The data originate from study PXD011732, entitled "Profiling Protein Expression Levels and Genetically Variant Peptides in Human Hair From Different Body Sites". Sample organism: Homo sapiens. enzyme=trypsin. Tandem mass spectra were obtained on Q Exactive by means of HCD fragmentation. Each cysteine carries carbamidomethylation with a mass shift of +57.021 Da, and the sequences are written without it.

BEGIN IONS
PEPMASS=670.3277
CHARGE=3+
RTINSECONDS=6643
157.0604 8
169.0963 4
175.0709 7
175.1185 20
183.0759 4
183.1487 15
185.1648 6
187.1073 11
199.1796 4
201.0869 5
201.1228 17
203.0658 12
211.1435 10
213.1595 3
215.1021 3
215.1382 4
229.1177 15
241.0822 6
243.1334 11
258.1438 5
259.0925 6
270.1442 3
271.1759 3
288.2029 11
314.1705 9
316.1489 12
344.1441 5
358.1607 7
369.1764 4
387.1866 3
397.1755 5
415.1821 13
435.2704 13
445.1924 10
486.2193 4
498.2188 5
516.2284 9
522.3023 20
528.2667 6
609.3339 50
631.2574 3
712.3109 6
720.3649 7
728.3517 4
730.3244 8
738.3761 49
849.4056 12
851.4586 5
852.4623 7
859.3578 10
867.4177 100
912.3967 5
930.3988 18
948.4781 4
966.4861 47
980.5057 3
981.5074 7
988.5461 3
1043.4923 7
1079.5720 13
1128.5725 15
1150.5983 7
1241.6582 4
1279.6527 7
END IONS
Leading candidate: SDLEAN[Deamidated]VEALVEESSFLR
ID confidence: very high
Runners-up: none found
Modified residues: deamidation on N6
Error: -1.2 ppm
Intensity explained: 83%
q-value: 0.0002
Species: Homo sapiens
Precursor neutral mass: 2007.961 Da
Residues whose order the peaks leave open: S1-D2
Peak identities: {"175.0709": "a2", "175.1185": "y1", "183.0759": "int(EA-H2O)", "185.1648": "int(LV-CO)", "187.1073": "int(N[Deamidated]V-CO)", "201.0869": "int(EA)", "201.1228": "int(DL-CO)", "203.0658": "b2", "213.1595": "int(LV)", "215.1021": "int(N[Deamidated]V)", "215.1382": "int(LE-CO)", "229.1177": "int(DL)", "241.0822": "int(EE-H2O)", "243.1334": "int(LE)", "259.0925": "int(EE)", "271.1759": "y2-NH3", "288.2029": "y2", "314.1705": "int(LEA)", "316.1489": "b3", "344.1441": "int(N[Deamidated]VE)", "358.1607": "int(DLE)", "415.1821": "int(EAN[Deamidated]V)", "435.2704": "y3", "445.1924": "b4", "498.2188": "b5-H2O", "516.2284": "b5", "522.3023": "y4", "609.3339": "y5", "631.2574": "b6", "712.3109": "b7-H2O", "720.3649": "y6-H2O", "730.3244": "b7", "738.3761": "y6", "849.4056": "y7-H2O", "859.3578": "b8", "867.4177": "y7", "912.3967": "b9-H2O", "930.3988": "b9", "948.4781": "y8-H2O", "966.4861": "y8", "1043.4923": "b10", "1079.5720": "y9", "1150.5983": "y10", "1279.6527": "y11"}